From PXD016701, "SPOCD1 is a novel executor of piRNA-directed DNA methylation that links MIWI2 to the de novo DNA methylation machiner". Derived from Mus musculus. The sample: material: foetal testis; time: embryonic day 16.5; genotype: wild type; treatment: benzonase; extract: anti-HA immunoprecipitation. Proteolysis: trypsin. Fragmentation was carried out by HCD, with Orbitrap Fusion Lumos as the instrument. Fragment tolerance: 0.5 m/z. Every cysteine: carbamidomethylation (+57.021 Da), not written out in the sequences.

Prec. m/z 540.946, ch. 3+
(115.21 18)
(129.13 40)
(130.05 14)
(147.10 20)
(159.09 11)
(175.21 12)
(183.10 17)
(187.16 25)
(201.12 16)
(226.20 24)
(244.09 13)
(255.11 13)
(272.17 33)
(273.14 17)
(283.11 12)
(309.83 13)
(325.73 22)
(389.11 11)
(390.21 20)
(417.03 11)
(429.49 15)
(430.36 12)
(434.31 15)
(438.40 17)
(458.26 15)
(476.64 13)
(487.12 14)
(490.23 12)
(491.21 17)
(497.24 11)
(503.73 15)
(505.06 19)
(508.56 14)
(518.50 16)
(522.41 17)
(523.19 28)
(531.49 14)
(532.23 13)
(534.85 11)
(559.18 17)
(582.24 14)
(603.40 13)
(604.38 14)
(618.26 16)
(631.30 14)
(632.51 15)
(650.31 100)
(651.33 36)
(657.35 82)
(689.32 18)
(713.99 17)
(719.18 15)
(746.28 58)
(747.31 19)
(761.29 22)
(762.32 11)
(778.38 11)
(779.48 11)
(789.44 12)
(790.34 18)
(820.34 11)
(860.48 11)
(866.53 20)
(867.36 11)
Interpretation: KMNMLAGPQPYGVSK
Probability correct: 0.99
PTMs: none
Chemical formula: C71H117N19O20S2
Monoisotopic mass: 1619.8164 Da
Bonds covered: 8 of 14
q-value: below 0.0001
Protein match: 182 kDa tankyrase-1-binding protein (Tnks1bp1, P58871)
Position in protein: 80-94
Peak identities: y1 +K at 147.10 | y4 +GVS at 390.21 | y6 +PY at 650.31 | y7 +Q at 778.38 | y8++ +P at 438.40 | b5 at 618.26 | b5++ at 309.83 | b6 +A at 689.32 | b7 +G at 746.28 | b10++ +PQP at 534.85 | y1-H2O at 129.13 | y6 13C at 651.33 | b7 13C at 747.31